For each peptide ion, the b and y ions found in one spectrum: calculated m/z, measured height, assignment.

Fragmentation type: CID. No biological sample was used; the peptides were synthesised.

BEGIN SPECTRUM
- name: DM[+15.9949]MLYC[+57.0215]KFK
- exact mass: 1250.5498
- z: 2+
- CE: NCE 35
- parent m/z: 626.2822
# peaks
MZ=263.07|INT=0.27 (b2)
MZ=294.18|INT=0.14 (y2)
MZ=394.11|INT=0.31 (b3)
MZ=422.28|INT=0.05 (y3)
MZ=429.73|INT=0.02 (y6 2+)
MZ=479.70|INT=0.05 (b7 2+)
MZ=495.25|INT=0.16 (y7 2+)
MZ=507.19|INT=0.11 (b4)
MZ=568.77|INT=1.00 (y8 2+)
MZ=582.31|INT=0.29 (y4)
MZ=670.26|INT=0.06 (b5)
MZ=745.37|INT=0.74 (y5)
MZ=830.29|INT=0.04 (b6)
MZ=858.45|INT=0.43 (y6)
MZ=958.38|INT=0.04 (b7)
MZ=989.49|INT=0.48 (y7)
MZ=1105.45|INT=0.14 (b8)
END SPECTRUM

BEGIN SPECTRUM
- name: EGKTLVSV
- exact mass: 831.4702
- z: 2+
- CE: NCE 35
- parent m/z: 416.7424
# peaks
MZ=187.07|INT=0.09 (b2)
MZ=205.12|INT=1.00 (y2)
MZ=304.19|INT=0.20 (y3)
MZ=323.71|INT=0.06 (y6 2+)
MZ=358.20|INT=0.13 (b7 2+)
MZ=518.32|INT=0.03 (y5)
MZ=529.30|INT=0.01 (b5)
MZ=628.37|INT=0.12 (b6)
MZ=715.40|INT=0.12 (b7)
END SPECTRUM

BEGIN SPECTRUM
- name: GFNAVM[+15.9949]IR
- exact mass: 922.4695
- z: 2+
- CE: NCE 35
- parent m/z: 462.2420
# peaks
MZ=175.12|INT=0.12 (y1)
MZ=205.10|INT=0.18 (b2)
MZ=288.20|INT=0.19 (y2)
MZ=319.14|INT=0.17 (b3)
MZ=360.20|INT=0.49 (y6 2+)
MZ=390.18|INT=0.57 (b4)
MZ=433.73|INT=0.02 (y7 2+)
MZ=435.24|INT=0.43 (y3)
MZ=489.25|INT=0.17 (b5)
MZ=534.31|INT=1.00 (y4)
MZ=605.34|INT=0.42 (y5)
MZ=636.28|INT=0.11 (b6)
MZ=719.39|INT=0.57 (y6)
MZ=749.37|INT=0.11 (b7)
END SPECTRUM

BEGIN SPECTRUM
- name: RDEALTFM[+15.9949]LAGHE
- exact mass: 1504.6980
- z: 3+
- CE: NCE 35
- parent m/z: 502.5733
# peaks
MZ=148.06|INT=0.07 (y1)
MZ=171.57|INT=0.01 (y3 2+)
MZ=201.09|INT=0.04 (b3 2+)
MZ=207.09|INT=0.01 (y4 2+)
MZ=263.63|INT=0.13 (y5 2+)
MZ=272.14|INT=0.01 (b2)
MZ=285.12|INT=0.10 (y2)
MZ=293.15|INT=0.03 (b5 2+)
MZ=337.15|INT=0.18 (y6 2+)
MZ=342.14|INT=0.90 (y3)
MZ=343.68|INT=0.30 (b6 2+)
MZ=401.18|INT=0.10 (b3)
MZ=410.69|INT=0.23 (y7 2+)
MZ=413.18|INT=0.70 (y4)
MZ=417.21|INT=0.08 (b7 2+)
MZ=461.21|INT=0.23 (y8 2+)
MZ=472.22|INT=0.23 (b4)
MZ=490.73|INT=0.52 (b8 2+)
MZ=517.75|INT=0.07 (y9 2+)
MZ=526.26|INT=0.79 (y5)
MZ=547.27|INT=0.73 (b9 2+)
MZ=553.27|INT=0.04 (y10 2+)
MZ=582.79|INT=1.00 (b10 2+)
MZ=585.30|INT=0.41 (b5)
MZ=611.30|INT=0.20 (b11 2+)
MZ=617.79|INT=0.20 (y11 2+)
MZ=673.30|INT=0.46 (y6)
MZ=675.31|INT=0.13 (y12 2+)
MZ=679.83|INT=0.63 (b12 2+)
MZ=686.35|INT=0.18 (b6)
MZ=820.37|INT=0.07 (y7)
MZ=833.42|INT=0.07 (b7)
MZ=921.41|INT=0.04 (y8)
MZ=980.45|INT=0.06 (b8)
END SPECTRUM